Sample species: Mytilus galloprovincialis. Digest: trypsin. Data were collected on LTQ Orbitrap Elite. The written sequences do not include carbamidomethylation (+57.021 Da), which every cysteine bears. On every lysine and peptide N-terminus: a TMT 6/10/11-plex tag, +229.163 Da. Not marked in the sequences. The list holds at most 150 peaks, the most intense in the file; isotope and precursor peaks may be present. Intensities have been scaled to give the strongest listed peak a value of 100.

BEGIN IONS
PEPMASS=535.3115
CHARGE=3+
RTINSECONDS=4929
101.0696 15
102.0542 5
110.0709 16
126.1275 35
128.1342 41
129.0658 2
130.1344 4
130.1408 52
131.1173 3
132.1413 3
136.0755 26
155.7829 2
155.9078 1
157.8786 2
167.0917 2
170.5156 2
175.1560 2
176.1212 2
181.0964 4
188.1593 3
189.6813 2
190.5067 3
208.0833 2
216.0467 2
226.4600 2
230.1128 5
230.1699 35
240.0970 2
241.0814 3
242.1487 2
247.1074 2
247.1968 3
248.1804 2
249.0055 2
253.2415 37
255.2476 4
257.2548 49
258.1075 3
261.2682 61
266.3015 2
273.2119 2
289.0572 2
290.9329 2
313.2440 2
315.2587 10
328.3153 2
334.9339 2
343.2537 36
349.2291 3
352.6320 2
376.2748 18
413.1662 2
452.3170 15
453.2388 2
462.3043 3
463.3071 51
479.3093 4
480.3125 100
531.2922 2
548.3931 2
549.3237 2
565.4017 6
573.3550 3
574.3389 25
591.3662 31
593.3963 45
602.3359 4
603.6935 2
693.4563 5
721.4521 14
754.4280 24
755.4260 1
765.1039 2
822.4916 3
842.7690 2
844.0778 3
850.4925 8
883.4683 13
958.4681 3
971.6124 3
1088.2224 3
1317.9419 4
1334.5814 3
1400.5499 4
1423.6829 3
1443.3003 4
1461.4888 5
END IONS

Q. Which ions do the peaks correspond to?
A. 101.0696 (Imm-Q); 102.0542 (Imm-E); 110.0709 (Imm-H); 126.1275 (reporter); 128.1342 (reporter); 130.1344 (reporter); 130.1408 (reporter); 136.0755 (Imm-Y); 230.1128 (internal QE-CO); 230.1699 (tag ion); 240.0970 (internal QE-H2O); 242.1487 (internal LQ); 258.1075 (internal QE); 315.2587 (a1); 343.2537 (b1); 376.2748 (y1); 452.3170 (a2); 462.3043 (b2-H2O); 463.3071 (y2); 480.3125 (b2); 565.4017 (a3); 573.3550 (y3-H2O); 574.3389 (y3-NH3); 591.3662 (y3); 593.3963 (b3); 693.4563 (a4); 721.4521 (b4); 754.4280 (y4); 755.4260 (y4 iso1); 850.4925 (b5); 883.4683 (y5)

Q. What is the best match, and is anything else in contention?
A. LHLQEYQSK
Posterior probability: 99%

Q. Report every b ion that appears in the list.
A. b1, b2, b3, b4 and b5.